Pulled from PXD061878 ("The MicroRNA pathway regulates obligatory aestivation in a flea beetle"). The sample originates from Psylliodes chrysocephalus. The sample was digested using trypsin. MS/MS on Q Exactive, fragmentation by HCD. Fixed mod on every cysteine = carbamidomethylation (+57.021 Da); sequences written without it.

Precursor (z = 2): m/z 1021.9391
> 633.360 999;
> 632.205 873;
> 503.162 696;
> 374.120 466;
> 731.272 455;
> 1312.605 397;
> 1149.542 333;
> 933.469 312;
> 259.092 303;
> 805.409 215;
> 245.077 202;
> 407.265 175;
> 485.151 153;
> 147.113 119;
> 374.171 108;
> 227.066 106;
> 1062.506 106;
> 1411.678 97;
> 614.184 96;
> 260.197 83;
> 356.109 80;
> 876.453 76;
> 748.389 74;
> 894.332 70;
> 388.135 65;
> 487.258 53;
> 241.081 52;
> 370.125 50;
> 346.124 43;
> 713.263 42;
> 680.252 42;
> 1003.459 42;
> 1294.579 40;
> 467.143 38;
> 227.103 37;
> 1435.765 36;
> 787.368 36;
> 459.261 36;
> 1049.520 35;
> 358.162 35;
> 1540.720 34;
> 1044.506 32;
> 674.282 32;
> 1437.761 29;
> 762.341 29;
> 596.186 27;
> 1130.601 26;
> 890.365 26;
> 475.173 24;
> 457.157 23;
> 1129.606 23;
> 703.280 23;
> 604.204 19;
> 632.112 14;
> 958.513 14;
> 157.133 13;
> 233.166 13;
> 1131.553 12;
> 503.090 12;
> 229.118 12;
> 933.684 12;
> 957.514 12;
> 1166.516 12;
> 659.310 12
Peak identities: 147.113 = y1 | 227.066 = b2-H2O | 227.103 = int. PE | 229.118 = int. EV | 241.081 = int. EE-H2O | 245.077 = b2 | 259.092 = int. EE | 260.197 = y2 | 346.124 = a3 | 356.109 = b3-H2O | 358.162 = int. EEV | 370.125 = int. EEE-H2O | 374.120 = b3 | 374.171 = int. PEF | 388.135 = int. EEE | 407.265 = y3 | 485.151 = b4-H2O | 487.258 = int. PEFI | 503.162 = b4 | 632.205 = b5 | 633.360 = y5 | 703.280 = a6 | 713.263 = b6-H2O | 731.272 = b6 | 748.389 = y6 | 805.409 = y7 | 876.453 = y8 | 894.332 = b7 | 933.469 = y9 | 1044.506 = y10-H2O | 1062.506 = y10 | 1149.542 = y11 | 1312.605 = y12 | 1411.678 = y13 | 1540.720 = y14
Best match: (ac)-SDEEEVYSEGAGDPEFIK
Probability: 0.99
Lower-ranked matches: none close
Mass error: -0.2 ppm
Explained intensity: 90%
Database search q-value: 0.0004
Organism: Psylliodes chrysocephalus
Neutral mass: 2041.864 Da
Stretches of unproven order: S1-D2, P14-E15